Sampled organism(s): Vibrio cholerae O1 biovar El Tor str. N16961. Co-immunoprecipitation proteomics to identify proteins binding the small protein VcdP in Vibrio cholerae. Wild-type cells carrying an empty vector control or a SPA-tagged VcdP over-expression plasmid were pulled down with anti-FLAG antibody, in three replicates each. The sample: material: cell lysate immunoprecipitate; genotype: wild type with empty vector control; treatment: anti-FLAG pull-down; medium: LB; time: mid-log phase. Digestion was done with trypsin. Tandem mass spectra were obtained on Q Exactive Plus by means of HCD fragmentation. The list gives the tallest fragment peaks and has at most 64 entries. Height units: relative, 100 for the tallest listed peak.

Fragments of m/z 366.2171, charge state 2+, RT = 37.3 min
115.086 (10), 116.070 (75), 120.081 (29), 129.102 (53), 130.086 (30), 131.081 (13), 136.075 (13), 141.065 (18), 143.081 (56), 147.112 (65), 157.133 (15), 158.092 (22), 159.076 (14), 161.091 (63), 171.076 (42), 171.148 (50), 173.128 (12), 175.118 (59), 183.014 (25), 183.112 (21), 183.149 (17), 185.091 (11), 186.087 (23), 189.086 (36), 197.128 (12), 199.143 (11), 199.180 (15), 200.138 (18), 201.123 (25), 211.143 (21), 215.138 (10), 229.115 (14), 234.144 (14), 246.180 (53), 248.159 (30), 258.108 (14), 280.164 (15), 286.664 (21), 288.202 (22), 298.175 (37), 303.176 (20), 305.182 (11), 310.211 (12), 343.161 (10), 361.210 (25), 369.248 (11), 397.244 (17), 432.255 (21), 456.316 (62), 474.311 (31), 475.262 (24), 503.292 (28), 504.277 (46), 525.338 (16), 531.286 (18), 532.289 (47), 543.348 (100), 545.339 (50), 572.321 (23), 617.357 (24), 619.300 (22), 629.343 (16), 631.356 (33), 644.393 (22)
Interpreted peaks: 129.102 [y1-H2O] | 130.086 [y1-NH3] | 147.112 [y1] | 161.091 [a2] | 171.076 [b2-H2O] | 189.086 [b2] | 246.180 [y2] | 258.108 [b3-H2O] | 280.164 [int. SPL-H2O] | 298.175 [int. SPL] | 310.211 [int. PLV] | 397.244 [int. SPLV] | 456.316 [y4] | 525.338 [y5-H2O] | 543.348 [y5]
Putative peptide: TSSPLVK, fairly high
Mods: none | Molecular formula: C32H58N8O11 | Precursor error: -3.9 ppm | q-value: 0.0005 | Precursor neutral mass: 730.420 Da | Order not fixed by the main ion series: T1-S2, P4-L5